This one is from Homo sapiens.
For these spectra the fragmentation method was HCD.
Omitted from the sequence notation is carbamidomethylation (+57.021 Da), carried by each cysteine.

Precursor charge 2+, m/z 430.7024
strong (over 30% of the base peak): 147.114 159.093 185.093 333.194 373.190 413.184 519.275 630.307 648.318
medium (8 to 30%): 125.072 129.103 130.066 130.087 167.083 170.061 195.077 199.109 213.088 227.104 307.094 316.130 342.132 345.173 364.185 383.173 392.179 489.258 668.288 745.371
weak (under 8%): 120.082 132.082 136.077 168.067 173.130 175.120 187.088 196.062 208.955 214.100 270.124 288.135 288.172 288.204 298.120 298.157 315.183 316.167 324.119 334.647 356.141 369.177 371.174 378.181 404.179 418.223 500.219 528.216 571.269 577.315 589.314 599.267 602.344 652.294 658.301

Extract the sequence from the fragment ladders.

A neutral mass of 859.390 Da follows from the precursor at m/z 430.7024 with charge 2+.

y-ion ladder, read starting at the C-terminus, from H2O plus a proton (19.018):
y1 147.114: +128.096 = K
y2 333.194: +186.080 = W
y3 519.275: +186.081 = W
y4 648.318: +129.043 = E
y5 745.371: +97.053 = P
Spacing between the final y ion and MH+: 115.03 = D

With a proton (1.007) as the starting point, the b ladder from the N-terminus reads:
b2 213.088: +212.081 = a gap that fits D + P (order open)
b3 342.132: +129.044 = E
b4 528.216: +186.084 = W
MH+ minus water minus the last b ion: 314.17 = a gap that fits K + W (order open)

Sequence matched: DPEWWK (theoretical mass 859.386 Da).

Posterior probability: 0.99
Labelled peaks:
m/z 147.114: y1
m/z 333.194: y2
m/z 519.275: y3
m/z 648.318: y4
m/z 745.371: y5
m/z 373.190: y5 2+
m/z 213.088: b2
m/z 342.132: b3
m/z 528.216: b4
m/z 129.103: y1-H2O
m/z 130.087: y1-NH3
m/z 315.183: y2-H2O
m/z 316.167: y2-NH3
m/z 630.307: y4-H2O
m/z 364.185: y5-H2O 2+
m/z 195.077: b2-H2O
m/z 324.119: b3-H2O
m/z 185.093: a2
m/z 500.219: a4
m/z 199.109: int. PE-CO
m/z 227.104: int. PE
m/z 288.135: int. EW-CO
m/z 298.120: int. EW-H2O
m/z 316.130: int. EW
m/z 413.184: int. PEW
m/z 599.267: int. PEWW
m/z 159.093: immonium W